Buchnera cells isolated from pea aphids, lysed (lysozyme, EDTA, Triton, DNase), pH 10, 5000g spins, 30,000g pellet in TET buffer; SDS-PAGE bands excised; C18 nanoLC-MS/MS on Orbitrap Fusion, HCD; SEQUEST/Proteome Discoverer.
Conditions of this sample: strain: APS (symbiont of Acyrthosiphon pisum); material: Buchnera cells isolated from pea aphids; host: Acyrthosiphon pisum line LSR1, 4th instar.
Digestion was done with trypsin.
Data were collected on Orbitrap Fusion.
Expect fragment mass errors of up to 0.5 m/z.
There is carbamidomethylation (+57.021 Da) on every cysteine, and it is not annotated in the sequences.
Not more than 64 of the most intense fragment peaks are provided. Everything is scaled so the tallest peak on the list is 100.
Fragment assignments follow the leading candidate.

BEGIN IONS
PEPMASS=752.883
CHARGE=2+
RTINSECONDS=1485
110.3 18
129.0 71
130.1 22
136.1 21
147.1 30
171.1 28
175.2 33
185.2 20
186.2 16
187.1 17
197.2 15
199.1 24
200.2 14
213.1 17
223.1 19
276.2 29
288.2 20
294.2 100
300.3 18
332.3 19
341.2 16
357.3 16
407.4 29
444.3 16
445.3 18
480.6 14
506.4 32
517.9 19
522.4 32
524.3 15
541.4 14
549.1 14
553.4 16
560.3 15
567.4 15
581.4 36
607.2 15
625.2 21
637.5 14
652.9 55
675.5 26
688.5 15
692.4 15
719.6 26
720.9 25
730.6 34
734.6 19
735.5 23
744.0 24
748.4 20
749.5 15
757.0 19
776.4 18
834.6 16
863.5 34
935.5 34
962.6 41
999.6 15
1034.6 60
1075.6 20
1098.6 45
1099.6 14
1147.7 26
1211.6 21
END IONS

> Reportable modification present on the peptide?
Yes, specifically oxidation on M7.

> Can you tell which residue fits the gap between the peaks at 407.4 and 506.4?
They sit 99.0 apart, and that matches valine (V) (residue mass 99.1).

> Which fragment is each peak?
175.2: y1; 522.4: y4; 637.5: y5; 999.6: y8; 1098.6: y9; 1211.6: y10; 294.2: b3; 407.4: b4; 506.4: b5; 276.2: b3-H2O; 129.0: a2; 744.0: prec-H2O++; 136.1: imm(Y); 1099.6: y9 13C

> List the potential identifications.
GVHIVTM(ox)NDYLAR, probability 99%